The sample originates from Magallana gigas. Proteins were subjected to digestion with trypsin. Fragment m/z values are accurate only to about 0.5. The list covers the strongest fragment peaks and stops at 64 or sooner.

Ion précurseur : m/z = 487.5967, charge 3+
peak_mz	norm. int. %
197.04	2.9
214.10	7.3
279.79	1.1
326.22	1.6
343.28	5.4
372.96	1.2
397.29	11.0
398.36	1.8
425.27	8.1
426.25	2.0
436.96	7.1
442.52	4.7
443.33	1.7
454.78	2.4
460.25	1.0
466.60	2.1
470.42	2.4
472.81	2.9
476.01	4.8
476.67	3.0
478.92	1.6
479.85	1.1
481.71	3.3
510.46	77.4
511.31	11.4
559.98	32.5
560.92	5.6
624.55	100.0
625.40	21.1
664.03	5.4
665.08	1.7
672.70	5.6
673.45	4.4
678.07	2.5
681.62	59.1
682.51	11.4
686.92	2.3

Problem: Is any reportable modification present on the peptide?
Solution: No modifications to list.

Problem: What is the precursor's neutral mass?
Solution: Using (m/z − 1.00728) × 3, the mass is 1459.768 Da.

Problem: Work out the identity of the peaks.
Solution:
y6^2 436.96
y7^2 +F 510.46
y8^2 +V 559.98
y9^2 +E 624.55
y10^2 +N 681.62
b2 +VN 214.10
b3 +E 343.28
b4-17 425.27
b4-17 iso1 426.25

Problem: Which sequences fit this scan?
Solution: VNEVFQWLNRR
Certainty: very high
Other possibilities: none

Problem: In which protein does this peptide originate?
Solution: ATP synthase subunit f, mitochondrial (A0A8W8NDX9), residues 43 to 53.